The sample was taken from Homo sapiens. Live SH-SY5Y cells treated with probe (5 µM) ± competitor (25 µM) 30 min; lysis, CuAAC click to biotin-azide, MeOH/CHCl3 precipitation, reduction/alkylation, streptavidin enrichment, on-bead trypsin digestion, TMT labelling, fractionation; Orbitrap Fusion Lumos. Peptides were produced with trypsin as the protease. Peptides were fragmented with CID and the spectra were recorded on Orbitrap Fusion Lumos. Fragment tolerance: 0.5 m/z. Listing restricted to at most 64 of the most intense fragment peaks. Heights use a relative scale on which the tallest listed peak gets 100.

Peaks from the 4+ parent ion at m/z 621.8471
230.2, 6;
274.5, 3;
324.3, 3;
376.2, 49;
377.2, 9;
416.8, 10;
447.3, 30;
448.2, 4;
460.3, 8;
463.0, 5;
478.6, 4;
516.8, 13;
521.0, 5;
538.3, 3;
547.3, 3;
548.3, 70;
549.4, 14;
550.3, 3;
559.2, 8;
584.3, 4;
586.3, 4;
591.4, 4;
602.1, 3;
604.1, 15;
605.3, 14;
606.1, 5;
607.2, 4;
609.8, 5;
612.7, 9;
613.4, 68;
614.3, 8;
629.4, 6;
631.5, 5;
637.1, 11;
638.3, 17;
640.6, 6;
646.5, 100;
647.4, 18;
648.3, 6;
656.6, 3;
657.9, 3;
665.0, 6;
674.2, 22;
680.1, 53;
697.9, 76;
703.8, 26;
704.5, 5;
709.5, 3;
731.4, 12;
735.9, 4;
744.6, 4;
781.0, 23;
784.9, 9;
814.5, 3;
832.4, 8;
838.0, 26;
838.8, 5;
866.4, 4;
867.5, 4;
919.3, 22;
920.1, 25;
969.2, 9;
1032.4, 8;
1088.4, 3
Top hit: DK(tmt)VAGHSLGYGFVNYVTAK(tmt) (prob. 99%)
Modifications: a TMT 6/10/11-plex tag on K2 and a TMT 6/10/11-plex tag on K19
Formula: C109[13C]8H180N26[15N]2O31
Monoisotopic mass: 2483.3578 Da
Order not shown by the fragments: D1-V3, A4-G11, V13-N14
Ion assignments: 646.5 is b(16) 3+, 548.3 is y(3), 613.4 is b(15) 3+, 680.1 is b(17) 3+, 376.2 is y(1), 447.3 is y(2), 703.8 is b(18) 3+, 838.0 is b(14) 2+, 781.0 is y(12) 2+ or b(13) 2+, 919.3 is b(15) 2+, 638.3 is y(16) 3+, 549.4 is y(3) isotope, 731.4 is b(12) 2+, 969.2 is b(16) 2+, 377.2 is y(1) isotope, 448.2 is y(2) isotope, 324.3 is y(4) 2+, 657.9 is b(11) 2+